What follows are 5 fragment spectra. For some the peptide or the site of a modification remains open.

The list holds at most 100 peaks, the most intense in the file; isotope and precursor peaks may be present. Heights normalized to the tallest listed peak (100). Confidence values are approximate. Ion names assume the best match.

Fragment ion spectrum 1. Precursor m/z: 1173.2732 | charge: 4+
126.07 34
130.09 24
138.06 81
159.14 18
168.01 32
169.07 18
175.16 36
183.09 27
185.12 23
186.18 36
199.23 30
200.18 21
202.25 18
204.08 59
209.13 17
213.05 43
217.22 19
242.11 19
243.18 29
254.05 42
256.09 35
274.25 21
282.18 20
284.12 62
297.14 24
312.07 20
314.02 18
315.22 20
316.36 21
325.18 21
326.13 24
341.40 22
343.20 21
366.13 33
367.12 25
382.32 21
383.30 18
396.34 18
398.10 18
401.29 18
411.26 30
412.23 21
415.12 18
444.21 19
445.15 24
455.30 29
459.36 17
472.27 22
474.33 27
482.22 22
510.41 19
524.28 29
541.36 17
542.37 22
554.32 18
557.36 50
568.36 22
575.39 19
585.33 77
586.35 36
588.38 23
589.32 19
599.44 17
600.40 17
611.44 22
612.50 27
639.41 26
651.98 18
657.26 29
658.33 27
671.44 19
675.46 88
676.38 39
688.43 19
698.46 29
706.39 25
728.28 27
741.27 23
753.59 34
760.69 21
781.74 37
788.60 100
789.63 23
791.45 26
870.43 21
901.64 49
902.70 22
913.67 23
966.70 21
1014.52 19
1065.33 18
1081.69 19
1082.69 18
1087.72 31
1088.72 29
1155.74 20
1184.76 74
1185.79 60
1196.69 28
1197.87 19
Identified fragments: none
Peptide call: unidentified

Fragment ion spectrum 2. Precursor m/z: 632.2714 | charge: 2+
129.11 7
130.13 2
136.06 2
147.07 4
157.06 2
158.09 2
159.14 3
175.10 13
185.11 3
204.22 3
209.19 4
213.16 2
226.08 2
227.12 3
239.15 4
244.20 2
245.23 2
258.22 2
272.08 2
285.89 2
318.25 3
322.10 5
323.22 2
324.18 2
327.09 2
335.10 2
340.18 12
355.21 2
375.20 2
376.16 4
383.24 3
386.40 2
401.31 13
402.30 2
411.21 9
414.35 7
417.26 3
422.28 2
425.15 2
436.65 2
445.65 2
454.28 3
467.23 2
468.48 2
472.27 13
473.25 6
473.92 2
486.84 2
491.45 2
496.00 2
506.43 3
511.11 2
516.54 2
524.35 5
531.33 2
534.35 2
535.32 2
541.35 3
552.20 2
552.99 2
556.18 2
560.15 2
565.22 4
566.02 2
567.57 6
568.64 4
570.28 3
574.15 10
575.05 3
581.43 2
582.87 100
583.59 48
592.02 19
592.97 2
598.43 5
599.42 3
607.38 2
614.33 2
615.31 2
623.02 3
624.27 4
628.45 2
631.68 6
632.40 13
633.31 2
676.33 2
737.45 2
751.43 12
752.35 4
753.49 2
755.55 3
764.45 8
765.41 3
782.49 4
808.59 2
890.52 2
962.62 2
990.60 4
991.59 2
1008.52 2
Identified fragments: 129.11 y1-18 | 147.07 y1 | 175.10 a2 | 185.11 b2-18 | 204.22 y2 | 244.20 y3-17 | 318.25 y4 | 322.10 b3-18 | 340.18 b3 | 383.24 a4 | 411.21 b4 | 472.27 y6 | 473.25 y6 iso1 | 524.35 b5 | 541.35 y7-98 | 582.87 prec-98^2+ | 755.55 y9-98
Peptide call: SDHALTS(ph)PGGGGK
P(correct): 75%
Close rivals: SDHALT(ph)SPGGGGK [25%]
The fragments leave the site open.

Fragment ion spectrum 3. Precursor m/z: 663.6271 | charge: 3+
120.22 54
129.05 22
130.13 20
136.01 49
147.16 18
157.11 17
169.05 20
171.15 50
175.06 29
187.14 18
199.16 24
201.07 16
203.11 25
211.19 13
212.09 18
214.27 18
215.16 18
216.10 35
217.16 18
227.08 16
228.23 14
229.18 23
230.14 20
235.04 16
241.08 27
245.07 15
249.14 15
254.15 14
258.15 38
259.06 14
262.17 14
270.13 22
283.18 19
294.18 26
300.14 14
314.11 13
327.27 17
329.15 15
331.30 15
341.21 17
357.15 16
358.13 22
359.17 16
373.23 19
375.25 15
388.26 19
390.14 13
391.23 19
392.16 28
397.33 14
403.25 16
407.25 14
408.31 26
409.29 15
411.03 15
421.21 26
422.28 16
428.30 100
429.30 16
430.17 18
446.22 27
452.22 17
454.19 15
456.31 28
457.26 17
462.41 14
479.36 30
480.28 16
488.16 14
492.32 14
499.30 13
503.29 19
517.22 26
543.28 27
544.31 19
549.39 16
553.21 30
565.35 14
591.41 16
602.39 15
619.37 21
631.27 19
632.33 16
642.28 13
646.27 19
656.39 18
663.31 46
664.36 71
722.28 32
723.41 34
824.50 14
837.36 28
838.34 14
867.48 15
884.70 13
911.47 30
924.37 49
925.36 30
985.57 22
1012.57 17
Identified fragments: 120.22 imm F | 136.01 imm Y | 147.16 y1 | 171.15 a2 | 199.16 b2 | 294.18 y2 | 327.27 b3 | 391.23 y3-17 | 408.31 y3 | 428.30 a4 | 456.31 b4 | 479.36 y4 | 619.37 b5 | 722.28 y5 | 837.36 y6 | 838.34 y6 iso1 | 924.37 y7 | 925.36 y7 iso1
Peptide call: VVQEYIDAFSDY(ph)ANFK
P(correct): 85%
Close rivals: VVQEYIDAFS(ph)DYANFK [10%]
The fragments leave the site open.
Stretches of unproven order: I6-F9

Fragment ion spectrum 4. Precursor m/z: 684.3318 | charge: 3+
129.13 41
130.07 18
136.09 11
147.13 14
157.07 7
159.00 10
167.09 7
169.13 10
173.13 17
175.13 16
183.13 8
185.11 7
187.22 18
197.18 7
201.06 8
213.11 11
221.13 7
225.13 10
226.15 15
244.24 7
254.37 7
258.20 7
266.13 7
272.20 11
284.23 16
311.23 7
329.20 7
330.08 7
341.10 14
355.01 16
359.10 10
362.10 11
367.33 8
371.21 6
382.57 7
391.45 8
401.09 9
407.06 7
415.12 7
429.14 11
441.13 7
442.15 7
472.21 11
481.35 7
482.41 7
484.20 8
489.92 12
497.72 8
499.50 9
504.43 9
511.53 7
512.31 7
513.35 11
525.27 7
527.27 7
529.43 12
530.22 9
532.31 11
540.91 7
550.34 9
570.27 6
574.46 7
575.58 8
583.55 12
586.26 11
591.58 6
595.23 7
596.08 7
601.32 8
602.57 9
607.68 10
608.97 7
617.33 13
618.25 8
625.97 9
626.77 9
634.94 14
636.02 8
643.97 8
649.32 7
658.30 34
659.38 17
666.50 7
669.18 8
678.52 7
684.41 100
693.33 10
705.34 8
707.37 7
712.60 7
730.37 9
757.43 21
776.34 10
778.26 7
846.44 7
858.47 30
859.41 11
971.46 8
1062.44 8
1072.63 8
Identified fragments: 129.13 y1-18 | 136.09 imm Y | 147.13 y1 | 159.00 b2 | 284.23 y2 | 371.21 y3 | 472.21 y4 | 481.35 b5 | 540.91 b10^2+ | 550.34 b6-98 | 601.32 y5 | 658.30 y6 | 659.38 y6 iso1 | 757.43 y7 | 858.47 y8 | 859.41 y8 iso1 | 971.46 y9 | 1062.44 b10-18 | 1072.63 y10
Peptide call: GTKPPS(ph)PYATITVGETSHK
P(correct): 90%
Close rivals: GTKPPSPY(ph)ATITVGETSHK [5%]
The fragments leave the site open.
Stretches of unproven order: G1-T2, K3-P5, S6-A9

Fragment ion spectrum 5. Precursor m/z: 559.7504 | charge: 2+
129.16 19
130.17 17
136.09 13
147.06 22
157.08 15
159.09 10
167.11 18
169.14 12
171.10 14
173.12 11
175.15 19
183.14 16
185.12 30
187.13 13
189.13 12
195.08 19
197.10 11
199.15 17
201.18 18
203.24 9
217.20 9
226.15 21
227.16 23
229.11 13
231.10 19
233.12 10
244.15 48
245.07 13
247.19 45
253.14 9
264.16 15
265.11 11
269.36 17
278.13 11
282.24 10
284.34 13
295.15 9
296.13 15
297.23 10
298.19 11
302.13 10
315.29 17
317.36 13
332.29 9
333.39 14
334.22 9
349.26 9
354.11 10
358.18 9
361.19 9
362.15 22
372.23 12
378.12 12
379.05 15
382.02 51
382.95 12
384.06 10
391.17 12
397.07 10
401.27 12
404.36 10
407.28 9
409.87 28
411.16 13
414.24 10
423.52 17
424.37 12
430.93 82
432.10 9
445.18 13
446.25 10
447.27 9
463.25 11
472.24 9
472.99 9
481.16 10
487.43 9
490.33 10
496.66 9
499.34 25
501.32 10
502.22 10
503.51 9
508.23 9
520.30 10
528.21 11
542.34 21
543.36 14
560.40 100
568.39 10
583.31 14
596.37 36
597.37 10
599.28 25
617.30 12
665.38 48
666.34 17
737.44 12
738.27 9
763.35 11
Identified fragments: 147.06 y1 | 231.10 a2 | 244.15 y2 | 315.29 y3 | 382.02 y8-98^2+ or y7^2+ | 430.93 y8^2+ | 499.34 y5 | 568.39 y6-98 | 665.38 y7-98 | 763.35 y7
Peptide call: (pyro)-QFPPS(ph)PSAPK
P(correct): 85%
Close rivals: (pyro)-QFPPSPS(ph)APK [10%]
The fragments leave the site open.
Stretches of unproven order: Q1-F2, P4-S5, P6-S7

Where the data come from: Organism(s): Mus musculus. Acquisition was done on Orbitrap Fusion Lumos. Fragment tolerance: 0.5 m/z.